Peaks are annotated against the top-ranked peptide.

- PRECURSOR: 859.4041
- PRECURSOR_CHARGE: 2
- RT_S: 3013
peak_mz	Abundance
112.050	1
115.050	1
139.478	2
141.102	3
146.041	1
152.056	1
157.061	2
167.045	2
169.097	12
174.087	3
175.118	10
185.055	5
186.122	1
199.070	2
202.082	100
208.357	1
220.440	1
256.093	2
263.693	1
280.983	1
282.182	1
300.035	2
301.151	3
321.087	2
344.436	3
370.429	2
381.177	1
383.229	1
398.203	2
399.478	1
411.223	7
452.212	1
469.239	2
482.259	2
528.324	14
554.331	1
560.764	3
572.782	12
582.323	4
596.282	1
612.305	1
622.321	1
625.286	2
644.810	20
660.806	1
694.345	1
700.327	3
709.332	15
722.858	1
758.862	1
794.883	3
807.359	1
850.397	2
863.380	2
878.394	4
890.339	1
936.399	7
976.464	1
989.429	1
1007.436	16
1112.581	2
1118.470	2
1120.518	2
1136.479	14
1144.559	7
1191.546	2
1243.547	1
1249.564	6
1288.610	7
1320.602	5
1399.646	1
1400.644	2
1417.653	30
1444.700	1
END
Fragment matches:
m/z 141.102: internal PA-CO
m/z 169.097: internal PA
m/z 174.087: a_2
m/z 175.118: y_1
m/z 185.055: b_2-NH3
m/z 202.082: b_2
m/z 282.182: internal PAL
m/z 301.151: b_3
m/z 381.177: b_4-NH3
m/z 398.203: b_4
m/z 411.223: internal PALE
m/z 452.212: b_5-NH3
m/z 469.239: b_5
m/z 482.259: internal PALEA
m/z 528.324: y_4
m/z 554.331: a_6
m/z 582.323: b_6
m/z 625.286: y_8++
m/z 660.806: y_9++
m/z 694.345: b_7-NH3
m/z 700.327: y_10-H2O++
m/z 709.332: y_10++
m/z 758.862: y_11++
m/z 850.397: prec-H2O++
m/z 890.339: internal PALEAC(+305.07)
m/z 936.399: y_5
m/z 1007.436: y_6
m/z 1118.470: y_7-H2O
m/z 1136.479: y_7
m/z 1249.564: y_8
m/z 1320.602: y_9
m/z 1399.646: y_10-H2O
m/z 1400.644: y_10-H2O isotope
m/z 1417.653: y_10
Peptide candidates:
1) SNVPALEAC(+305.07)PQKR - probable
PTMs: glutathionylation on C9; Elemental formula: C69H116N22O25S2; Monoisotopic mass: 1716.7923 Da; Error: +0.8 ppm; Bonds covered: 9 of 12; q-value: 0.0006; Neutral mass: 1716.794 Da

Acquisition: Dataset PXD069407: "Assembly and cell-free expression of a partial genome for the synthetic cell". Experimental condition: material: cell-free expression reaction (PURE system); time: 16 h at 37 °C; extract: tryptic digest. enzyme=trypsin. Spectra were acquired on Q Exactive.